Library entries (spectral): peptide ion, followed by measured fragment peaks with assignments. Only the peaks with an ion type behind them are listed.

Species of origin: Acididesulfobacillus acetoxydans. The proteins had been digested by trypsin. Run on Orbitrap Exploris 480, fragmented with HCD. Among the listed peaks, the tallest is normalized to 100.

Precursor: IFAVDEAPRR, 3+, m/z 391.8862
• 102.055;20 Imm-E
• 112.088;11 Imm-R-NH3
• 120.081;59 Imm-F
• 157.110;7 y1-H2O
• 175.120;24 y1
• 233.169;20 a2
• 250.160;9 y4^2
• 261.162;10 b2
• 314.681;30 y5^2
• 372.194;8 y6^2
• 421.729;26 y7^2
• 457.249;100 y8^2
• 530.783;78 y9^2
• 726.359;14 y6-NH3
• 743.381;10 y6
• 842.459;7 y7
Chance of being right: 0.99

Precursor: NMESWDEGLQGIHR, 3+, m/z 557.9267
• 101.072;16 Imm-Q
• 102.056;17 Imm-E
• 104.054;25 Imm-M
• 159.093;46 Imm-W
• 175.120;63 y1
• 218.097;78 a2
• 229.065;22 b2-NH3
• 246.092;41 b2
• 246.126;20 int. SW-CO
• 261.093;13 int. ME
• 274.121;15 int. SW
• 312.180;45 y2
• 375.136;22 b3
• 455.254;13 y8^2
• 482.286;100 y4
• 512.765;22 y9^2
• 593.319;25 y5-NH3
• 597.291;21 y10-NH3^2
• 605.803;33 y10^2
• 610.345;95 y5
• 649.321;51 y11^2
• 704.837;29 y12-H2O^2
• 713.837;27 y12^2
• 723.425;19 y6
• 780.457;79 y7
• 909.496;53 y8
• 1024.520;83 y9
Chance of being right: 0.99